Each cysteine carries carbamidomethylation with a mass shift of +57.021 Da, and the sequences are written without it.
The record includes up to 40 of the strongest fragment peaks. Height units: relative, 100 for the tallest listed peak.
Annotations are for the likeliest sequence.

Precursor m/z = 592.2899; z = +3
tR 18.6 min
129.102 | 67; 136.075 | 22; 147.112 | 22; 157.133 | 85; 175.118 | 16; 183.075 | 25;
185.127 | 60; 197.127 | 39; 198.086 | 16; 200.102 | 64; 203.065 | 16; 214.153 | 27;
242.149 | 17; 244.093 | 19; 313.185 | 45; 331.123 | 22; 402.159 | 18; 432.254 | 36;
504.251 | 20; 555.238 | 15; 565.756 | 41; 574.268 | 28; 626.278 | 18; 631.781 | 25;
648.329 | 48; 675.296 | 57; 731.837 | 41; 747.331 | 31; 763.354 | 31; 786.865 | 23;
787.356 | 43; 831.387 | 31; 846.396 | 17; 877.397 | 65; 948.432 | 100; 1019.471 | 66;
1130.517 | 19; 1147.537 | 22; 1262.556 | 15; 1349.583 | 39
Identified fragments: 948.432: y8 | 157.133: a2 | 129.102: y1-18 | 1019.471: y9 | 877.397: y7 | 200.102: int AQ | 185.127: b2 | 675.296: y12^2 | 648.329: y5 | 313.185: b3 | 787.356: y14-17^2 | 565.756: y10-17^2 | 731.837: y13^2 | 1349.583: y12 | 432.254: y3 | 831.387: y15^2 | 763.354: y6 | 574.268: y10^2 | 214.153: int QL-28 | 631.781: y11^2 | 786.865: y14-18^2 | 1147.537: y10 | 147.112: y1 | 331.123: int SDQ | 244.093: int DQ | 402.159: int SDQA | 242.149: int QL | 203.065: int SD | 1262.556: y11
Proposed peptide: IAQLSDQAANDTDREK (confidence 99%)
PTMs: none; Calculated monoisotopic mass: 1773.8493 Da; Cleavages seen: 13 of 15; From protein: Uncharacterized protein (PTTT1_LOCUS40245, A0A8J9SBK4)

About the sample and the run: Sample origin: Phaeodactylum tricornutum. Proteolytic enzyme: trypsin. MS instrument: Q Exactive Plus.